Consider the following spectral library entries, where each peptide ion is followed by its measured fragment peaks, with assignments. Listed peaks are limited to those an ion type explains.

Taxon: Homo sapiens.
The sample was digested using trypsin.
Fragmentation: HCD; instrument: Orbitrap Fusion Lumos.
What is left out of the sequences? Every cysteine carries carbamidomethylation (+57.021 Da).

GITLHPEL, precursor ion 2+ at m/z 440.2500
> (102.055, 14) "imm(E)"
> (110.071, 220) "imm(H)"
> (132.102, 36) "y1"
> (143.118, 999) "a2"
> (171.113, 142) "b2"
> (187.144, 31) "internal-IT-CO"
> (197.128, 22) "internal-IT-H2O"
> (199.108, 42) "internal-PE-CO"
> (215.139, 16) "internal-IT"
> (227.102, 113) "internal-PE"
> (235.119, 65) "internal-HP"
> (243.134, 30) "y2-H2O"
> (251.150, 41) "internal-LH"
> (254.150, 23) "b3-H2O"
> (261.145, 14) "y2"
> (272.160, 22) "b3"
> (334.187, 64) "internal-TLH-H2O"
> (340.186, 20) "y3-H2O"
> (346.151, 21) "internal-HPE-H2O"
> (352.198, 535) "internal-TLH"
> (358.197, 241) "y3"
> (364.161, 15) "internal-HPE"
> (365.697, 14) "b7-H2O^2"
> (431.244, 18) "parent-H2O^2"
> (477.245, 118) "y4-H2O"
> (495.256, 104) "y4"
> (504.292, 37) "b5-H2O"
> (608.339, 26) "y5"
> (709.387, 248) "y6"
> (748.399, 12) "b7"
Match probability: 99%

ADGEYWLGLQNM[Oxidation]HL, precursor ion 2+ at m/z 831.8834
> (159.092, 252) "imm(W)"
> (187.071, 208) "b2"
> (244.093, 204) "b3"
> (269.161, 320) "y2"
> (345.141, 160) "a4"
> (355.125, 153) "b4-H2O"
> (373.135, 199) "b4"
> (466.240, 155) "y4-CH4SO"
> (530.239, 321) "y4"
> (764.404, 550) "y7-CH4SO"
> (828.403, 999) "y7"
> (877.489, 312) "y8-CH4SO"
> (941.487, 577) "y8"
> (1127.562, 395) "y9"
> (1226.629, 155) "y10-CH4SO"
Match probability: 99%

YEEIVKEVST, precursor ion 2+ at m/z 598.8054
> (120.066, 208) "y1"
> (136.076, 999) "imm(Y)"
> (189.087, 228) "y2-H2O"
> (207.098, 256) "y2"
> (265.118, 997) "a2"
> (293.113, 757) "b2"
> (357.214, 136) "internal-VKE"
> (422.156, 412) "b3"
> (444.246, 87) "internal-KEVS"
> (456.282, 92) "internal-VKEV"
> (470.298, 93) "internal-EIVK"
> (535.240, 108) "b4"
> (563.304, 326) "y5"
> (662.372, 303) "y6"
> (775.456, 136) "y7"
> (891.446, 190) "b7"
> (904.496, 393) "y8"
> (990.513, 146) "b8"
Match probability: 99%

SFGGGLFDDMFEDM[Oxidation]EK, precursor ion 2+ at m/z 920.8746
> (147.113, 50) "y1"
> (172.072, 64) "internal-GGG"
> (207.113, 999) "a2"
> (228.134, 65) "internal-GGL"
> (235.108, 223) "b2"
> (274.119, 103) "b3-H2O"
> (276.155, 53) "y2"
> (285.156, 147) "internal-GGGL"
> (292.129, 126) "b3"
> (359.192, 86) "y3-CH4SO"
> (378.129, 75) "internal-FDD"
> (378.178, 79) "a5"
> (388.162, 297) "b5-H2O"
> (406.172, 106) "b5"
> (423.191, 165) "y3"
> (474.221, 163) "y4-CH4SO"
> (491.262, 174) "a6"
> (501.246, 196) "b6-H2O"
> (519.257, 119) "b6"
> (538.218, 325) "y4"
> (603.262, 133) "y5-CH4SO"
> (648.314, 66) "b7-H2O"
> (667.261, 266) "y5"
> (750.332, 239) "y6-CH4SO"
> (814.329, 332) "y6"
> (881.372, 260) "y7-CH4SO"
> (945.369, 260) "y7"
> (996.397, 267) "y8-CH4SO"
> (1060.396, 349) "y8"
> (1111.425, 430) "y9-CH4SO"
> (1157.409, 67) "y9-H2O"
> (1175.424, 644) "y9"
> (1258.495, 681) "y10-CH4SO"
> (1304.486, 51) "y10-H2O"
> (1322.490, 821) "y10"
> (1371.575, 115) "y11-CH4SO"
> (1428.598, 83) "y12-CH4SO"
> (1435.573, 95) "y11"
> (1485.622, 55) "y13-CH4SO"
> (1486.614, 73) "y13-CH4SO isotope"
> (1492.603, 83) "y12"
> (1542.640, 181) "y14-CH4SO"
> (1549.619, 73) "y13"
> (1550.618, 77) "y13 isotope"
> (1606.639, 165) "y14"
Match probability: 99%